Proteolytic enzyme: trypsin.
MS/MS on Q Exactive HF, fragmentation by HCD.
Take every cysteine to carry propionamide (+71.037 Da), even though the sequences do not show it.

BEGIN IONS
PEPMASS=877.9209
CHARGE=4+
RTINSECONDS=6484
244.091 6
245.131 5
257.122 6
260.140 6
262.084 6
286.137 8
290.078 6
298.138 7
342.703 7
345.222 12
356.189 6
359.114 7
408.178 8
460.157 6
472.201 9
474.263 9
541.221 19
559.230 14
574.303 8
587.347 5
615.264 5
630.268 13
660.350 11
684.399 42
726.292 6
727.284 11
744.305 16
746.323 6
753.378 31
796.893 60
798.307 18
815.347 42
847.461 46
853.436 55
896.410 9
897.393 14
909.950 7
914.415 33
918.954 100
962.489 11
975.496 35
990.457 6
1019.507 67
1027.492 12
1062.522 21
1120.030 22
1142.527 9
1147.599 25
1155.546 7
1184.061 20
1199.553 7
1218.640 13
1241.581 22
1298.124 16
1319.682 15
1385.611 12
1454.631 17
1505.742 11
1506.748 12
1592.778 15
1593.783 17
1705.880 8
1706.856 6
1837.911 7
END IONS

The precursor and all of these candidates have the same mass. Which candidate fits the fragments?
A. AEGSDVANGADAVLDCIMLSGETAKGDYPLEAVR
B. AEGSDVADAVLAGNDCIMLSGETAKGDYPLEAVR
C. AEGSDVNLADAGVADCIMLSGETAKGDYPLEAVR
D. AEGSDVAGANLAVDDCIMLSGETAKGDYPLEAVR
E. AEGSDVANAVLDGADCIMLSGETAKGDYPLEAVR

E: AEGSDVANAVLDGADCIMLSGETAKGDYPLEAVR. Count the b and y ions that match: 27 for A, 26 for B, 27 for C, 27 for D and 35 for E.

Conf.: 0.99
Identified fragments: 244.091 [internal DGA]; 245.131 [internal IM]; 257.122 [internal ANA]; 262.084 [internal DC-CO]; 286.137 [internal DVA]; 290.078 [internal DC]; 342.703 [y6^2+]; 345.222 [y3]; 356.189 [internal VANA]; 474.263 [y4]; 541.221 [b6-H2O]; 559.230 [b6]; 574.303 [y10^2+]; 587.347 [y5]; 630.268 [b7]; 660.350 [y12^2+]; 684.399 [y6]; 726.292 [b8-H2O]; 727.284 [b8-NH3]; 744.305 [b8]; 753.378 [y14^2+]; 796.893 [y15^2+]; 815.347 [b9]; 847.461 [y7]; 853.436 [y16^2+]; 896.410 [b10-H2O]; 897.393 [b10-NH3]; 909.950 [y17-H2O^2+]; 914.415 [b10]; 918.954 [y17^2+]; 962.489 [y8]; 975.496 [y18^2+]; 1019.507 [y9]; 1027.492 [b11]; 1062.522 [y19^2+]; 1120.030 [y20^2+]; 1142.527 [b12]; 1147.599 [y10]; 1155.546 [y21^2+]; 1184.061 [y22^2+]; 1199.553 [b13]; 1218.640 [y11]; 1241.581 [y23^2+]; 1298.124 [y24^2+]; 1319.682 [y12]; 1385.611 [b15]; 1505.742 [y14]; 1506.748 [y14 isotope]; 1592.778 [y15]; 1593.783 [y15 isotope]